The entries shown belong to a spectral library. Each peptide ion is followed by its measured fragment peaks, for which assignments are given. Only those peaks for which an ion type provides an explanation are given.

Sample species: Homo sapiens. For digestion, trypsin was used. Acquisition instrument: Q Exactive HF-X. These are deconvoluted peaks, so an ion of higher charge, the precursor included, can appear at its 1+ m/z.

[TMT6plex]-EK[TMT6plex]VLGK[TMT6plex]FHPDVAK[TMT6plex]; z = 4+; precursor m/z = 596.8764
102.055  3.5 (immonium E); 110.071  25.4 (immonium H); 120.081  4.5 (immonium F); 230.171  100.0 (tag ion); 358.740  3.0 (b2²⁺); 359.214  2.7 (b1); 376.277  28.3 (y1); 447.313  14.0 (y2)
546.383  17.0 (y3); 661.410  8.7 (y4); 758.463  27.7 (y5); 787.545  3.2 (a3); 1342.906  3.9 (b6); 1461.981  8.7 (a7); 1489.976  7.6 (b7); 1599.039  26.2 (a8)
1627.035  27.1 (b8); 1839.115  21.8 (b10)
Estimated probability: 99%

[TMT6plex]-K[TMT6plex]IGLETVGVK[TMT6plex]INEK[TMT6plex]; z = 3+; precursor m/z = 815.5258
230.171  19.7 (tag ion); 376.276  5.0 (y1); 505.319  1.7 (y2); 559.434  1.3 (a1); 587.430  6.0 (b1); 619.363  4.7 (y3); 700.513  2.0 (b2); 732.447  3.8 (y4)
757.536  1.2 (b3); 870.620  1.3 (b4); 971.669  1.1 (a5); 999.663  4.6 (b5); 1089.706  4.5 (y5); 1100.711  4.6 (b6); 1171.785  1.1 (a7); 1188.775  1.7 (y6)
1199.779  2.8 (b7); 1245.797  6.6 (y7); 1256.801  4.6 (b8); 1344.866  1.8 (y8); 1355.870  1.9 (b9); 1445.912  3.1 (y9); 1574.955  1.1 (y10); 1685.136  1.6 (a10)
1713.129  5.8 (b10); 1745.061  2.7 (y12); 1826.214  1.8 (b11); 1858.146  3.1 (y13); 1940.253  1.8 (b12); 2069.298  2.3 (b13); 2444.570  100.0 (precursor)
Estimated probability: 99%

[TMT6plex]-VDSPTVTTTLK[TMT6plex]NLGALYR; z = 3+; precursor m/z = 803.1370
112.087  4.3 (immonium R-NH3); 136.076  19.6 (immonium Y); 158.093  7.4 (y1-NH3); 175.120  42.6 (y1); 230.171  100.0 (tag ion); 242.151  3.0 (LGA internal); 268.129  2.9 (SPT-H2O internal); 286.139  2.8 (SPT internal)
301.245  13.0 (a1); 321.158  5.9 (y2-NH3); 329.240  13.8 (b1); 338.183  3.3 (y2); 444.267  39.5 (b2); 503.305  4.5 (a3); 531.299  13.8 (b3); 579.328  5.1 (y5)
692.413  3.8 (y6); 711.389  6.3 (b5-H2O); 729.401  10.5 (b5); 800.476  4.9 (a6); 806.456  5.6 (y7); 810.458  3.0 (b6-H2O); 828.470  6.3 (b6); 1163.717  6.2 (y8)
1276.801  3.0 (y9); 1377.848  4.7 (y10); 1478.895  6.7 (y11); 1579.941  6.2 (y12); 1601.953  10.6 (b11); 1716.001  5.7 (b12); 1877.114  8.8 (y15); 1886.105  4.4 (b14)
1957.147  6.9 (b15); 1964.147  12.1 (y16); 2407.410  72.3 (precursor)
Estimated probability: 99%

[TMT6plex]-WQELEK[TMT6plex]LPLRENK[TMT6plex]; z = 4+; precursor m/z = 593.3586
101.071  4.5 (immonium Q); 102.055  7.3 (immonium E); 112.087  2.0 (immonium R-NH3); 159.092  8.9 (immonium W); 230.171  100.0 (tag ion); 376.277  14.6 (y1); 388.255  3.9 (a1); 416.251  8.0 (b1)
473.293  1.6 (y2-NH3); 490.320  6.0 (y2); 516.315  2.9 (a2); 544.310  10.5 (b2); 600.393  2.6 (LEK[TMT6plex] internal); 601.353  1.5 (y3-H2O); 619.363  6.0 (y3); 645.357  2.7 (a3)
673.353  11.3 (b3); 758.439  4.6 (y4-NH3); 786.438  5.4 (b4); 915.481  5.5 (b5); 968.576  6.8 (y6-NH3); 985.603  5.2 (y6); 1244.743  4.4 (a6); 1272.739  16.8 (b6)
1357.828  3.2 (a7); 1385.822  5.3 (b7); 1698.074  1.5 (y10)
Estimated probability: 99%

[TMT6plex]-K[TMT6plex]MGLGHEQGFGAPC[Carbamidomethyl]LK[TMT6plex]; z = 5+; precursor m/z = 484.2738
101.071  4.3 (immonium Q); 102.055  4.0 (immonium E); 110.071  17.6 (immonium H); 120.081  13.9 (immonium F); 133.043  3.4 (immonium C(cam)); 177.103  1.9 (GF-CO internal); 205.098  2.7 (GF internal); 230.096  9.3 (PC[Carbamidomethyl]-CO internal)
230.171  31.8 (tag ion); 258.091  6.4 (PC[Carbamidomethyl] internal); 262.119  1.6 (GFG internal); 376.277  82.1 (y1); 473.301  26.6 (b5²⁺); 489.361  52.4 (y2); 632.363  2.5 (y3-NH3); 649.391  22.1 (y3)
746.444  9.2 (y4); 775.491  2.8 (b3); 860.581  3.2 (a4); 888.575  4.5 (b4); 945.596  3.4 (b5); 1054.661  37.7 (a6); 1082.656  58.4 (b6); 1183.704  13.5 (a7)
1211.699  52.4 (b7); 1311.763  11.0 (a8); 1321.747  8.6 (b8-H2O); 1339.758  48.0 (b8); 1378.763  3.3 (b9-H2O); 1379.765  13.9 (b9-NH3); 1396.780  100.0 (b9); 1515.853  53.0 (a10)
1525.838  2.6 (b10-H2O); 1543.848  14.1 (b10); 1583.851  13.8 (b11-NH3); 1600.870  82.1 (b11); 1671.908  5.9 (b12)
Estimated probability: 98%